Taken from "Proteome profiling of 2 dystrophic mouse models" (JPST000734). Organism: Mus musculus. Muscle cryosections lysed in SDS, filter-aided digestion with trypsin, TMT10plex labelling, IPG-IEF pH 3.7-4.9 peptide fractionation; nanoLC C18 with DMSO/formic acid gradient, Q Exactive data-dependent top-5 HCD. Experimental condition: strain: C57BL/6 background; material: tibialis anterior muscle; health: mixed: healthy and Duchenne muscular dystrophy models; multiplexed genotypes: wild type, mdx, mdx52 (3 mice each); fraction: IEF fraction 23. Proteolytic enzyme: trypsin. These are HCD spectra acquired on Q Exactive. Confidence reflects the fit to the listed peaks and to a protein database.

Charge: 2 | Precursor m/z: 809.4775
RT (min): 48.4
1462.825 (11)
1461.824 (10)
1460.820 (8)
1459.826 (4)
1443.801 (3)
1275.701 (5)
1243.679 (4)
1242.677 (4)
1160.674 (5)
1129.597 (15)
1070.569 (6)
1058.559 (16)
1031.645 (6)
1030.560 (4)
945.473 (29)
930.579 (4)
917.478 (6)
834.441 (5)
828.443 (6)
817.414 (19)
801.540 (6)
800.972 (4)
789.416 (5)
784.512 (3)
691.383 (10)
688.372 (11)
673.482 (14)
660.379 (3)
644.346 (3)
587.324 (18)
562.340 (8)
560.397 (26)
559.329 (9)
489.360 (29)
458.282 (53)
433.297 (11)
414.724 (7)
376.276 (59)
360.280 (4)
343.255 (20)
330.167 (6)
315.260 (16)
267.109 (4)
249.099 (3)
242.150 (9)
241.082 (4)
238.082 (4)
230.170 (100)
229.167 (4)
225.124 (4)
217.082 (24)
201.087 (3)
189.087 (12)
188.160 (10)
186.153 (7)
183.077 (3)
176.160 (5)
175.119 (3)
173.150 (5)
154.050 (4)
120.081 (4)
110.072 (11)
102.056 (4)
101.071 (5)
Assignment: (+229.16)-LDETEQLALK(+229.16)
Reliability: leaning, 75%
Other candidates: something unlisted, doubtful, 25%
Precursor neutral mass: 1616.940 Da
Peaks accounted for: 101.071 -> imm(Q) | 102.056 -> imm(E) | 230.170 -> whole tag | 242.150 -> internal QL | 315.260 -> a1 | 343.255 -> b1 | 376.276 -> y1 | 458.282 -> b2 | 489.360 -> y2 | 559.329 -> a3 | 560.397 -> y3 | 587.324 -> b3 | 660.379 -> a4 | 673.482 -> y4 | 688.372 -> b4 | 784.512 -> y5-NH3 | 789.416 -> a5 | 800.972 -> p-NH3++ | 801.540 -> y5 | 817.414 -> b5 | 917.478 -> a6 | 930.579 -> y6 | 945.473 -> b6 | 1030.560 -> a7 | 1058.559 -> b7 | 1129.597 -> b8 | 1160.674 -> y8 | 1242.677 -> b9 | 1243.679 -> b9 iso1 | 1275.701 -> y9